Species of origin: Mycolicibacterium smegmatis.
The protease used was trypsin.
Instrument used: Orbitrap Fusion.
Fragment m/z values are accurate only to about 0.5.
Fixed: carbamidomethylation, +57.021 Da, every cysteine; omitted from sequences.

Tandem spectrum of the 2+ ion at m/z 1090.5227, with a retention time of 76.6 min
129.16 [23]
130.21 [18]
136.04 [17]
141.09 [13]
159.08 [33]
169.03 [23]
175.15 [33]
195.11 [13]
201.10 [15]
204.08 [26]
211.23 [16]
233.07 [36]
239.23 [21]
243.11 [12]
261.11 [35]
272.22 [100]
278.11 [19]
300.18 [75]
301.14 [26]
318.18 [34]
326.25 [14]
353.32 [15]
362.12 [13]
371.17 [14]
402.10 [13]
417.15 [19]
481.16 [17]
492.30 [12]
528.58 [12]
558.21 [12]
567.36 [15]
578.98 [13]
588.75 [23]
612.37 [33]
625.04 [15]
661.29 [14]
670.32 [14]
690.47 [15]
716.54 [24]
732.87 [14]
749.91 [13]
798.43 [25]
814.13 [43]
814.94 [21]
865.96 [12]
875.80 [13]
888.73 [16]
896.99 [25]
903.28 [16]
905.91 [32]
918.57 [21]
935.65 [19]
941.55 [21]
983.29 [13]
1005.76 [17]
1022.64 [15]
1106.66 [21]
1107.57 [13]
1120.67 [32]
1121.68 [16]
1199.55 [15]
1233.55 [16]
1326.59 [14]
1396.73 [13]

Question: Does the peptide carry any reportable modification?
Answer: No, none to report.

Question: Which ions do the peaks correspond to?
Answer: y2 at 204.08 | y3 at 318.18 | y4 at 481.16 | y5 at 612.37 | y6 at 798.43 | y7 at 935.65 | y9 at 1120.67 | y10 at 1233.55 | y16++ at 905.91 | b2 at 300.18 | b3 at 371.17 | y1-H2O at 129.16 | b3-H2O at 353.32 | a2 at 272.22 | Y immonium at 136.04 | y9 isotope at 1121.68

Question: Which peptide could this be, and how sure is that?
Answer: WLAPYTGSAIGQHWMYNGK [99%]

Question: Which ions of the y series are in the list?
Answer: y2, y3, y4, y5, y6, y7, y9, y10 and y16.

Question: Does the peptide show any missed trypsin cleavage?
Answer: Missed sites: 0.